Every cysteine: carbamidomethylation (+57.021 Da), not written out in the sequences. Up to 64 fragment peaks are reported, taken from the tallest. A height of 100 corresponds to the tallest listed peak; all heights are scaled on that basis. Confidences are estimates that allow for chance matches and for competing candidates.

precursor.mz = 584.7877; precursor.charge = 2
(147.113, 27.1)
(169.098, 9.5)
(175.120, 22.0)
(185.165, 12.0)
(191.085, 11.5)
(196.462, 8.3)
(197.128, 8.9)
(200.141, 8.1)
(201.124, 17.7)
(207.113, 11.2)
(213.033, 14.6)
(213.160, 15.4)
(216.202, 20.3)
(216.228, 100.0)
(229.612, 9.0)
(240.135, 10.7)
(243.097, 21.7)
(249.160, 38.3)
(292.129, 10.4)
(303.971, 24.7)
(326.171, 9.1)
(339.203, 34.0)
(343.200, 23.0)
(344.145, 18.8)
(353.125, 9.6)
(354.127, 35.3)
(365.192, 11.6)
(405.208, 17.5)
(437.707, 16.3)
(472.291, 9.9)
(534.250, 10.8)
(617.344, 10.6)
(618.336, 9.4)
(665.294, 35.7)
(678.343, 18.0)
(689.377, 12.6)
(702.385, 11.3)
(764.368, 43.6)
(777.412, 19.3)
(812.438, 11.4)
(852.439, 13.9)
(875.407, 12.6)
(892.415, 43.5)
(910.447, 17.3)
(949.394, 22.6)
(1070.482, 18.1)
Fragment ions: [(175.120, "y1 +R"), (534.250, "y4 +ETE"), (665.294, "y5 +M"), (892.415, "y7 +QV"), (405.208, "b3 +LYQ"), (764.368, "b6 +VME"), (875.407, "y7-NH3"), (437.707, "y7-H2O 2+"), (249.160, "a2")]
Proposed peptide: LYQVMETER
P(correct): 99%
Molecular formula: C50H81N13O17S | Precursor mass error: +1.2 ppm | Explained intensity: 27% | Bond coverage: 6 of 8 | Protein match: Serine/threonine-protein kinase SIK3 (SIK3, F1MXE2) | Protein positions: 128-136 | Measured neutral mass: 1167.561 Da | Residues the ladder does not order: L1-Y2, T7-E8

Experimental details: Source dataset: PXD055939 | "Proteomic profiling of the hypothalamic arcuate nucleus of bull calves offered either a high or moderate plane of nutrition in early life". The sample was obtained from Bos taurus. Tissue homogenised with beads, protein extracted and digested with the PreOmics iST kit; peptides in 3% acetonitrile/0.1% formic acid analysed by label-free nanoLC-MS/MS on an M-Class UPLC coupled to a Q Exactive HF-X; MaxQuant/Andromeda search. Experimental condition: material: hypothalamic arcuate nucleus. The digest was prepared with trypsin. Fragmentation mode: HCD.